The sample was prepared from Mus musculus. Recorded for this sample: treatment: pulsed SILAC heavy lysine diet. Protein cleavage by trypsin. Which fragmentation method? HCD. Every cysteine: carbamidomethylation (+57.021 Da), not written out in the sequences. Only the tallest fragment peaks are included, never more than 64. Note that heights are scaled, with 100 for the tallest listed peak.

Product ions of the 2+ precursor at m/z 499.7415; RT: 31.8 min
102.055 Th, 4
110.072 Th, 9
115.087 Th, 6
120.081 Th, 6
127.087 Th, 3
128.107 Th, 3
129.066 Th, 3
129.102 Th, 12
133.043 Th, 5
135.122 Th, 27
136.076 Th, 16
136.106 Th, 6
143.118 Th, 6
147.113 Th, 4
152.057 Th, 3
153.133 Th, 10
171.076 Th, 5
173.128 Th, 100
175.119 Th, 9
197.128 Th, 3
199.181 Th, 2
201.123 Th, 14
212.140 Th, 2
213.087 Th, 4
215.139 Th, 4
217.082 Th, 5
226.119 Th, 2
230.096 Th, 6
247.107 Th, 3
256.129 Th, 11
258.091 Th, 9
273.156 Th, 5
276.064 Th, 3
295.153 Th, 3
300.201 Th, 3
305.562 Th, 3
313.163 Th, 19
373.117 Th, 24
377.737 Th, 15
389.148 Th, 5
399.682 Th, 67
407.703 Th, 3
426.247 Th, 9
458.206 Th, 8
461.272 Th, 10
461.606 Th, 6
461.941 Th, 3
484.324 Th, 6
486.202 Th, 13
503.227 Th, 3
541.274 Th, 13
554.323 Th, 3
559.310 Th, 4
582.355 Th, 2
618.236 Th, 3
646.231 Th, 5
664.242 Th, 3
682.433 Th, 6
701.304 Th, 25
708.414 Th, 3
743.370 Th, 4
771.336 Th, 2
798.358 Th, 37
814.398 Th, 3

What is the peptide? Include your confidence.
SLPCDICK[+6.0201]
Estimated probability: 99%

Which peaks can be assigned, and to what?
133.043 C(cam) immonium, 135.122 y(1)-H2O, 136.106 y(1)-NH3, 153.133 y(1), 173.128 a(2), 201.123 b(2), 230.096 internal PC-CO, 258.091 internal PC, 276.064 internal CD, 295.153 y(2)-H2O, 313.163 y(2), 373.117 internal PCD, 389.148 internal CDI, 399.682 y(6)(2+), 426.247 y(3), 458.206 b(4), 486.202 internal LPCD, 541.274 y(4), 646.231 internal PCDIC, 701.304 y(5), 798.358 y(6)

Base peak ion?
It is a(2) at m/z 173.128: the first 2 residues (SL), charge 1+, minus CO.

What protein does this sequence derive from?
Prosaposin (Psap, Q61207), residues 60 to 67.

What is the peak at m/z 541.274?
The ion y(4) gives the peak at m/z 541.274; it corresponds to the last 4 residues (DICK), charge 1+.